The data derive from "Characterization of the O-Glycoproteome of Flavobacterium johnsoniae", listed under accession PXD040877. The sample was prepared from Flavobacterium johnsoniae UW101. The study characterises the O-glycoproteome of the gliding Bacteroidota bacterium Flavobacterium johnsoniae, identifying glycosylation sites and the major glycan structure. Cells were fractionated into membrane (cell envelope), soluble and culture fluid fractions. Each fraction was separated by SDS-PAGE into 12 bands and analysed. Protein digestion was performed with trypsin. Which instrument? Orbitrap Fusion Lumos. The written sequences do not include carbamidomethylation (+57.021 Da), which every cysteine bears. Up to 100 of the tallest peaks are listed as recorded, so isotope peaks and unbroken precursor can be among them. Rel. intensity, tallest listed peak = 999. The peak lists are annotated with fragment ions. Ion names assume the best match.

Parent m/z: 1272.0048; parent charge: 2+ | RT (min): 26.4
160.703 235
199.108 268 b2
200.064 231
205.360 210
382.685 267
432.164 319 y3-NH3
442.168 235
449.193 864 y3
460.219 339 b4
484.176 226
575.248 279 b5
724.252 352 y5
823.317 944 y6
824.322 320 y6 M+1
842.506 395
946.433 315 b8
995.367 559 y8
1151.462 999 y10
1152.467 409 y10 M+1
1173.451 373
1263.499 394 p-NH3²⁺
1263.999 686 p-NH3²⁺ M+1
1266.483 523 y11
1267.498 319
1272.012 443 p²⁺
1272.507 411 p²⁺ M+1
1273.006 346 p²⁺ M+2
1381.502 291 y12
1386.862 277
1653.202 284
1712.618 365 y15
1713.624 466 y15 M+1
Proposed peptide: TPNFDQKDTDDDGVGDVCDNCR
Confidence: 99%
Other contenders: none close
Elemental formula: C99H151N31O44S2
Precursor error: -0.9 ppm
Bond coverage: 12 of 21
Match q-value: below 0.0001
From protein: YD repeat protein (Fjoh_0606, A5FMC0)
Protein positions: 3211-3232
Organism: Flavobacterium johnsoniae
Observed mass: 2541.995 Da
Stretches of unproven order: T1-P2, N3-F4, Q6-K7, T9-D10, G13-V14, G15-D16, C18-D19, N20-R22